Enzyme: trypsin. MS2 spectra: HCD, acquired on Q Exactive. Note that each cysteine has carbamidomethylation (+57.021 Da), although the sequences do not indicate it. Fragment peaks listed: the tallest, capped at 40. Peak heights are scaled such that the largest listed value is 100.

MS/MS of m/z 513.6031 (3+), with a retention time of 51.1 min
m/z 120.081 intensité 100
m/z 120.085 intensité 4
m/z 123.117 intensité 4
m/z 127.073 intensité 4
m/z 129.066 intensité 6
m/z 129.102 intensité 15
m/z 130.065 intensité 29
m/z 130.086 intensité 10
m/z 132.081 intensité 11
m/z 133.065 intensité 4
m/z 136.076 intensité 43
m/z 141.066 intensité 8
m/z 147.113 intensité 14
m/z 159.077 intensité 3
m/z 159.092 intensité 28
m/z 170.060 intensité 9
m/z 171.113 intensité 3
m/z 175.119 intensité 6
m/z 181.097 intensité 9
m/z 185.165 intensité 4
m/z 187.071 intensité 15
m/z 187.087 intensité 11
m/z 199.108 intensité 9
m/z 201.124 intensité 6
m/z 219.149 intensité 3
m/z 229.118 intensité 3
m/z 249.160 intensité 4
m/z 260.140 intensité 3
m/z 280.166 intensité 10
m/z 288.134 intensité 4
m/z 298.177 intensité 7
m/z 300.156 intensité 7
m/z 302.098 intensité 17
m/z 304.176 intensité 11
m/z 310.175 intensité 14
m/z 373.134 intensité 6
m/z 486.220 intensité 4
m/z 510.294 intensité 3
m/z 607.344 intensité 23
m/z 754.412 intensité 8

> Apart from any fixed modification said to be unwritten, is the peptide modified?
No, none to report.

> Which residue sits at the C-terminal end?
Lysine, written K.

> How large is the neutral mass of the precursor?
A neutral mass of 1537.787 Da follows from (m/z − 1.00728) × 3.

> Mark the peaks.
147.113 y1; 310.175 y2; 510.294 y4; 607.344 y5; 304.176 y5++; 754.412 y6; 187.071 b2; 302.098 b3; 373.134 b4; 486.220 b5; 129.102 y1-H2O; 130.086 y1-NH3; 159.077 a2; 171.113 int. PT-CO; 181.097 int. PT-H2O; 199.108 int. PT; 201.124 int. TV; 280.166 int. PTV-H2O; 298.177 int. PTV; 300.156 int. DAL; 120.081 imm. F; 136.076 imm. Y; 159.092 imm. W

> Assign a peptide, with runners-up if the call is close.
ADDALWLFPTVYK - secure